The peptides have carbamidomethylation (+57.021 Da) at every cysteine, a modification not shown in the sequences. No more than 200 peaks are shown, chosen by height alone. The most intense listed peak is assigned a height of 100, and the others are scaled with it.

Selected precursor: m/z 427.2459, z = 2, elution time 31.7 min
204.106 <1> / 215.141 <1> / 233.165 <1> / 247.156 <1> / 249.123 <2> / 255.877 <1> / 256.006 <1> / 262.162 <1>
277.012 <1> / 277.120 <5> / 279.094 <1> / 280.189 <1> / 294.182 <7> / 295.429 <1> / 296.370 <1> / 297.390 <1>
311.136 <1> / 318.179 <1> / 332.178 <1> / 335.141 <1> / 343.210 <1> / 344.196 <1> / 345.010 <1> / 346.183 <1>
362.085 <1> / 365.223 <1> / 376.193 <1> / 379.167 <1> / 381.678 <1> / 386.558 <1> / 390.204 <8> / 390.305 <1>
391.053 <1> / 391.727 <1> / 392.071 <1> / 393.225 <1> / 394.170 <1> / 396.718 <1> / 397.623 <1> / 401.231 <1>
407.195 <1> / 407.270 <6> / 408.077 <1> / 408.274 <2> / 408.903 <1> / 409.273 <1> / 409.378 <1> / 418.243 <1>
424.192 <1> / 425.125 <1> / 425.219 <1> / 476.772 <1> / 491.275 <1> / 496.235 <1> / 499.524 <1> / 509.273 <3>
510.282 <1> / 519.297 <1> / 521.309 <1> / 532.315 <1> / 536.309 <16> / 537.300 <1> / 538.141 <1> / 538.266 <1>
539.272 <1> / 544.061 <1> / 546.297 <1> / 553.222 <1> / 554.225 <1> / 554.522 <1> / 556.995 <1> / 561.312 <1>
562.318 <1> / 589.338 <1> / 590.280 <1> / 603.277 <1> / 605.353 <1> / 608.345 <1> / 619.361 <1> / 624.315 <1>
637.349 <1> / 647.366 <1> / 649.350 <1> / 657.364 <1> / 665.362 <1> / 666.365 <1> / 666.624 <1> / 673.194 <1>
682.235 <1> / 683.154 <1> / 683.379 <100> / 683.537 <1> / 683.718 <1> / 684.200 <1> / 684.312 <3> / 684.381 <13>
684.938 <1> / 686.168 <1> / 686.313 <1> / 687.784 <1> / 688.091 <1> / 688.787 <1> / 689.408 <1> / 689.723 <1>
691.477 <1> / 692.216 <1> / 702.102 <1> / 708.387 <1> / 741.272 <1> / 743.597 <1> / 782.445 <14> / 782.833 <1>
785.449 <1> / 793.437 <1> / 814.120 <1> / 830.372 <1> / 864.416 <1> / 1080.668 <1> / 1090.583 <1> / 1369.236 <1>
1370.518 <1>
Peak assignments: int(FE-CO) 249.123, int(FE) 277.120, y2 294.182, b3 318.179, int(FEL) 390.204, y6(2+) 391.727, y3 407.270, y3+i 408.274, parent-H2O(2+) 418.243, y4 536.309, y5-H2O 665.362, y5-H2O+i 666.365, y5 683.379, y6 782.445
First choice: AVFELFK (very high)
Modified residues: none
Elemental formula: C43H64N8O10
Calculated monoisotopic mass: 852.4745 Da
Bond coverage: 5 of 6
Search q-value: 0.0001
Neutral mass: 852.477 Da
Residues whose order the peaks leave open: F6-K7

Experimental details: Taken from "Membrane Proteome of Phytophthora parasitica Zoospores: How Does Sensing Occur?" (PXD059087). Sample origin: Phytophthora nicotianae. The sample: material: zoospore flagella membrane fraction; time: zoospore stage; medium: V8 liquid medium, then 2% water agar for 7 days, zoospores released in water; extract: membrane-enriched (Mem-PER), SDS-PAGE gel band in-gel tryptic digest. The digest was prepared with trypsin. For these measurements the instrument was timsTOF Pro.